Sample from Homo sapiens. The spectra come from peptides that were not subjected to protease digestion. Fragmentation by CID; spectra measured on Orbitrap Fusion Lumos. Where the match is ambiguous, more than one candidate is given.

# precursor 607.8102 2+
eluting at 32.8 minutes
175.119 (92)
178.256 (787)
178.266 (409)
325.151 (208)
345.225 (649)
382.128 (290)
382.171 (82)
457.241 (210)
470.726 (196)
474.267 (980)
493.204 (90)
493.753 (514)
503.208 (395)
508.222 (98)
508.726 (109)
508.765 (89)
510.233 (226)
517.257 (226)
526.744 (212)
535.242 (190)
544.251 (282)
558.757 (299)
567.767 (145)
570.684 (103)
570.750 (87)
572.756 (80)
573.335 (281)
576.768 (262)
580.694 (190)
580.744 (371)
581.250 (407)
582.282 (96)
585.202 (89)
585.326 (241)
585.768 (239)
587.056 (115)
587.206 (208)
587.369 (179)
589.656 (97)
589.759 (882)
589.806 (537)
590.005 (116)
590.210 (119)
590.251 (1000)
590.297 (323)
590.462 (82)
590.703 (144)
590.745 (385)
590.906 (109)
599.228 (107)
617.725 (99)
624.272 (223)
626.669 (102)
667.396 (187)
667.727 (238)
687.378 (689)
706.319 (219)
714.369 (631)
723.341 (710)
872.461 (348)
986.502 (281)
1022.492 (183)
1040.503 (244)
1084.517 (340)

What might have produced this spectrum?
EVNGQNVEGLR (confidence 99%)

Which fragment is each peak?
[(175.12, "y1"), (325.15, "b3-H2O"), (345.23, "y3"), (382.17, "b4-H2O"), (457.24, "y4-NH3"), (474.27, "y4"), (493.75, "y9++"), (510.23, "b5-H2O"), (573.34, "y5"), (624.27, "b6-H2O"), (687.38, "y6"), (723.34, "b7-H2O"), (872.46, "y8"), (986.50, "y9"), (1022.49, "b10-H2O"), (1040.50, "b10")]

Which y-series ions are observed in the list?
y1, y3, y4, y5, y6, y8 and y9.

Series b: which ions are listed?
b10.

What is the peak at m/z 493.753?
The signal at m/z 493.753 corresponds to y9++, namely the last 9 residues (NGQNVEGLR), charge 2+.

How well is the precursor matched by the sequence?
The expected m/z is 607.8098, making the error +0.6 ppm.